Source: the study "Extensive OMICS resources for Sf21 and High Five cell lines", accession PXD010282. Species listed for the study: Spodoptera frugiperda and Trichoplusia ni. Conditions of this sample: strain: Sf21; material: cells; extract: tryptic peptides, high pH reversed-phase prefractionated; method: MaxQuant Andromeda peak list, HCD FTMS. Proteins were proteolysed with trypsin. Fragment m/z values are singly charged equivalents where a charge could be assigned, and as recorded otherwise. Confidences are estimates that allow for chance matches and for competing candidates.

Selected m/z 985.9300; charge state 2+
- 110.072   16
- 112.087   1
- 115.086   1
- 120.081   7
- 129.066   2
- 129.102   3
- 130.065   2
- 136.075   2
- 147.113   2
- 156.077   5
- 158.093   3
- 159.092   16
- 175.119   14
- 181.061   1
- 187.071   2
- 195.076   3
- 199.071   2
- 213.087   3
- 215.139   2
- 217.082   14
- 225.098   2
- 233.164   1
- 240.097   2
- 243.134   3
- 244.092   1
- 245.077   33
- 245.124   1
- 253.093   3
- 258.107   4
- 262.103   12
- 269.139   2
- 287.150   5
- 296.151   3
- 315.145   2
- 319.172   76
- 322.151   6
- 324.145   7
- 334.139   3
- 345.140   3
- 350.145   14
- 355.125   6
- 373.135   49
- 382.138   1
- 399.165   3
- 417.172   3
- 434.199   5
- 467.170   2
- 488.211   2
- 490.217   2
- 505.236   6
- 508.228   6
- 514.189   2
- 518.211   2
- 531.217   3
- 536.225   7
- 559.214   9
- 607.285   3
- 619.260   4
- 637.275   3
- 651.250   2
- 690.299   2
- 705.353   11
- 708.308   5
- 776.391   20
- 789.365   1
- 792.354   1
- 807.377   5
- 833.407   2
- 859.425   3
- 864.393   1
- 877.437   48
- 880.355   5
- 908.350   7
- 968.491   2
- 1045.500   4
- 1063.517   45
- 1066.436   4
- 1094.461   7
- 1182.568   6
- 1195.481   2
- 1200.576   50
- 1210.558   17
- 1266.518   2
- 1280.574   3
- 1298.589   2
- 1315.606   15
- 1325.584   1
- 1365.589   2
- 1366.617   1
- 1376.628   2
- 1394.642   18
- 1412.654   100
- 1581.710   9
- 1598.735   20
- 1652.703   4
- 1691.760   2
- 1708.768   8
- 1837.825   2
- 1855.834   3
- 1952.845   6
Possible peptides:
1. DEQWPDHWTAVTADGSR: 0.99
Modifications: none
Elemental formula: C85H119N25O30
Precursor error: -5.1 ppm
Cleavages seen: 15 of 16
Measured neutral mass: 1969.845 Da
Residues the ladder does not order: G15-S16
Fragment annotation: imm. H at 110.072, imm. R-NH3 at 112.087, y1-NH3 at 158.093, imm. W at 159.092, y1 at 175.119, int AD at 187.071, int PD at 213.087, a2 at 217.082, int DH-CO at 225.098, int EQ-H2O at 240.097, int ADG at 244.092, b2 at 245.077, y2-NH3 at 245.124, int DH at 253.093, int EQ at 258.107, int QW-CO at 287.150, int HW-CO at 296.151, int QW at 315.145, y3 at 319.172, int HW at 324.145, a3 at 345.140, int PDH at 350.145, b3-H2O at 355.125, b3 at 373.135, int WPD at 399.165, y4-NH3 at 417.172, y4 at 434.199, y5-NH3 at 488.211, y5 at 505.236, a4 at 531.217, int WPDH at 536.225, b4 at 559.214, int PDHWT at 637.275, y7 at 705.353, int PDHWTA at 708.308, y8 at 776.391, y9-H2O at 859.425, y9 at 877.437, a7 at 880.355, b7 at 908.350, y10-H2O at 1045.500, y10 at 1063.517, y11-H2O at 1182.568, b9 at 1195.481, y11 at 1200.576, b10 at 1266.518, y12 at 1315.606, b11 at 1365.589, y13-H2O at 1394.642, y13 at 1412.654, y14-NH3 at 1581.710, y14 at 1598.735, b14 at 1652.703, y15-H2O at 1708.768, y16-H2O at 1837.825, y16 at 1855.834